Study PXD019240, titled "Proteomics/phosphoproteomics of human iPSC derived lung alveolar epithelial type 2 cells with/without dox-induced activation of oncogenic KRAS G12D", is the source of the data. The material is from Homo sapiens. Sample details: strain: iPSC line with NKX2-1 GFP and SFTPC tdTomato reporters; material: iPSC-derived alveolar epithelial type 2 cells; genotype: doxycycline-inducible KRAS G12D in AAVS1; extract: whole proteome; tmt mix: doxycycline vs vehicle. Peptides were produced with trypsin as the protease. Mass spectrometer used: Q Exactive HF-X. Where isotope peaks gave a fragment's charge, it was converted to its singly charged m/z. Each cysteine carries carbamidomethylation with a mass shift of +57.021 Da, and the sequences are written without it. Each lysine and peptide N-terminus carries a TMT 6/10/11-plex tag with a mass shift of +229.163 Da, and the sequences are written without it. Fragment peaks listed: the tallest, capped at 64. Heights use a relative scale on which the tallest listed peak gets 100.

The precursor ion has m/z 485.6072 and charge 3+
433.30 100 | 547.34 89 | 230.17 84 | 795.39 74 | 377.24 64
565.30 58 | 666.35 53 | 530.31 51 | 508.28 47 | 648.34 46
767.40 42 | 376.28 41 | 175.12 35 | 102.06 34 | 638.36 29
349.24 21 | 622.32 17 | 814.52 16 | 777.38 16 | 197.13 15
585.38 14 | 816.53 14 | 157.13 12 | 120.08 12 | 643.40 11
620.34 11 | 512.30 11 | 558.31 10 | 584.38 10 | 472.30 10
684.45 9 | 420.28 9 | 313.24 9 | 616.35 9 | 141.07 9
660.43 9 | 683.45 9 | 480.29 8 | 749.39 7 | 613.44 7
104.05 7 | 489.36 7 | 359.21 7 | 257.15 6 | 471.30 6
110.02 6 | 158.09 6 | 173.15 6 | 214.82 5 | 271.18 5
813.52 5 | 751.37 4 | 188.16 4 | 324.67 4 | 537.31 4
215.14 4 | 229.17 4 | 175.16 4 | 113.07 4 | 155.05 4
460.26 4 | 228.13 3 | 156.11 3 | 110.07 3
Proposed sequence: FMGTELNGK
Estimated probability: 0.99
Other candidates: none
Monoisotopic mass: 1453.8005 Da | Cleavages seen: 8 of 8 | From protein: D-3-phosphoglycerate dehydrogenase (PHGDH, O43175) | Organism: Homo sapiens | Order taken from the database: none
Explained peaks: 102.06 is imm E | 104.05 is imm M | 120.08 is imm F | 228.13 is internal-LN | 230.17 is whole tag | 349.24 is a_1+ | 376.28 is y_1+ | 377.24 is b_1+ | 433.30 is y_2+ | 480.29 is a_2+ | 508.28 is b_2+ | 530.31 is y_3-NH3+ | 537.31 is a_3+ | 547.34 is y_3+ | 565.30 is b_3+ | 638.36 is a_4+ | 643.40 is y_4-NH3+ | 648.34 is b_4-H2O+ | 660.43 is y_4+ | 666.35 is b_4+ | 767.40 is a_5+ | 777.38 is b_5-H2O+ | 795.39 is b_5+